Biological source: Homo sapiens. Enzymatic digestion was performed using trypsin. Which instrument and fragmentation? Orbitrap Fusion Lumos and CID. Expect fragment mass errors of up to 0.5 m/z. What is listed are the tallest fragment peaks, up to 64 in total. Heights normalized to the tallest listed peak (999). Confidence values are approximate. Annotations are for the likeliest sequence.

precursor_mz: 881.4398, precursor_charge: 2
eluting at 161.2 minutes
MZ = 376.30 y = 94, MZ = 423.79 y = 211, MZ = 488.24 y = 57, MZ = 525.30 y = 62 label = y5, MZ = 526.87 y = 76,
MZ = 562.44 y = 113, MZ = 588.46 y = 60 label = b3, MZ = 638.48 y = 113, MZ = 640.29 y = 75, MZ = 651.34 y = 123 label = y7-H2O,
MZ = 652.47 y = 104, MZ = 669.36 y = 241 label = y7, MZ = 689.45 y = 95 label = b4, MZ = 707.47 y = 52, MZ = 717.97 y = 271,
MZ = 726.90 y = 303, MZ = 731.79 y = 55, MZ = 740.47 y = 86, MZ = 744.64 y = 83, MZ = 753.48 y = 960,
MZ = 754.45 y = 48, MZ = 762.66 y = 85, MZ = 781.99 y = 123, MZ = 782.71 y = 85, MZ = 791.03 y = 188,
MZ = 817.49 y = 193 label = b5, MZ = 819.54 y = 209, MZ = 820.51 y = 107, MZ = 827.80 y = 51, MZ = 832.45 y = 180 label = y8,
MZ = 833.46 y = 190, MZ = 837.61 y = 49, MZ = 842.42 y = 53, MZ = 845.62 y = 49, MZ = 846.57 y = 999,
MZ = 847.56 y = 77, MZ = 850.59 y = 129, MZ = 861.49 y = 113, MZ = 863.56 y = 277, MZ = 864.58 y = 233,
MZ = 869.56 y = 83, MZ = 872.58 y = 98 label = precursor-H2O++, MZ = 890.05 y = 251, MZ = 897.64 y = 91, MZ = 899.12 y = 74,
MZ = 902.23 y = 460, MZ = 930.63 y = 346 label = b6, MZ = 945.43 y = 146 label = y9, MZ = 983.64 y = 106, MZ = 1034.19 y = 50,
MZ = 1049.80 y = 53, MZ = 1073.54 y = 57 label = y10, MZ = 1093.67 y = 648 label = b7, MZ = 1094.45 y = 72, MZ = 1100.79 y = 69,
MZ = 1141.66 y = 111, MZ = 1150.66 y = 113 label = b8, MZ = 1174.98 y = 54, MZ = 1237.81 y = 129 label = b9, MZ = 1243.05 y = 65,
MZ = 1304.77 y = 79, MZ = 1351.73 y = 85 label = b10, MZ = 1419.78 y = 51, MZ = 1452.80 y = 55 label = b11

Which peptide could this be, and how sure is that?
[+229.1629]-MNLTQLYGSNTAGY, firm

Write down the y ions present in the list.
y5, y7, y8, y9 and y10.

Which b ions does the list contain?
b3, b4, b5, b6, b7, b8, b9, b10 and b11.

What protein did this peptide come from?
Nuclear pore complex protein Nup160 (NUP160, Q12769), residues 701 to 714.